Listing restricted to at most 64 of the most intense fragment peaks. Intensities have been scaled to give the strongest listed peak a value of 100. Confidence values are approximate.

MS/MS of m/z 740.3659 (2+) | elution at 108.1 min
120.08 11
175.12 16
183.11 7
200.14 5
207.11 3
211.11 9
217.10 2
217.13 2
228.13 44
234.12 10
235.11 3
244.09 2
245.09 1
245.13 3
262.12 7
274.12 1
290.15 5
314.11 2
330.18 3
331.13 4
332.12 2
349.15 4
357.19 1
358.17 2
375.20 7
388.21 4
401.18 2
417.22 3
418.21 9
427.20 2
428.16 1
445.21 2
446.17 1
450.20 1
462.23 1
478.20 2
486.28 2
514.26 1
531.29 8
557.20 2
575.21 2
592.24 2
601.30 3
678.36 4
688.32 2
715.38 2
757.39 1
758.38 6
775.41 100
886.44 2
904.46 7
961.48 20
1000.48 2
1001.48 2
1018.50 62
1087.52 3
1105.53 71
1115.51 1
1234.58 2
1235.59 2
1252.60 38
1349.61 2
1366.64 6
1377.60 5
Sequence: INFSGGEPFLQDR
Reliability: near certain, 99%
Calculated mass: 1478.7154 Da | Mass error: +1.3 ppm | Share of listed intensity explained: 90% | Backbone bonds with an ion: 12 of 12 | Protein: S-adenosylmethionine-dependent nucleotide dehydratase RSAD2 (RSAD2, Q8WXG1) | Species: Homo sapiens | Precursor neutral mass: 1478.717 Da | Order taken from the database: none
Ions assigned: 120.08 is Imm-F, 175.12 is y1, 200.14 is a2, 207.11 is FS-CO internal, 211.11 is b2-NH3, 217.10 is FS-H2O internal, 217.13 is PF-CO internal, 228.13 is b2, 234.12 is NF-CO internal, 235.11 is FS internal, 244.09 is QD internal, 245.13 is PF internal, 262.12 is NF internal, 290.15 is y2, 349.15 is NFS internal, 375.20 is b3, 388.21 is y6^2, 401.18 is y3-NH3, 418.21 is y3, 445.21 is b4-NH3, 462.23 is b4, 486.28 is PFLQ internal, 514.26 is y4-NH3, 531.29 is y4, 601.30 is PFLQD internal, 678.36 is y5, 757.39 is y6-H2O, 758.38 is y6-NH3, 775.41 is y6, 886.44 is y7-H2O, 904.46 is y7, 961.48 is y8, 1000.48 is y9-H2O, 1018.50 is y9, 1087.52 is y10-H2O, 1105.53 is y10, 1234.58 is y11-H2O, 1235.59 is y11-H2O M+1, 1252.60 is y11, 1349.61 is y12-NH3, 1366.64 is y12

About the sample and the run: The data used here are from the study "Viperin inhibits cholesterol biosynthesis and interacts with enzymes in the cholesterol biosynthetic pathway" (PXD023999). This sample is of Homo sapiens origin. Recorded for this sample: strain: HEK293T; material: cells; genotype: 3x-FLAG-viperin overexpression; treatment: anti-FLAG pull-down; extract: anti-FLAG immunoprecipitation. The protein sample was treated with trypsin for digestion. Fragmentation was carried out by HCD, with Orbitrap Fusion as the instrument.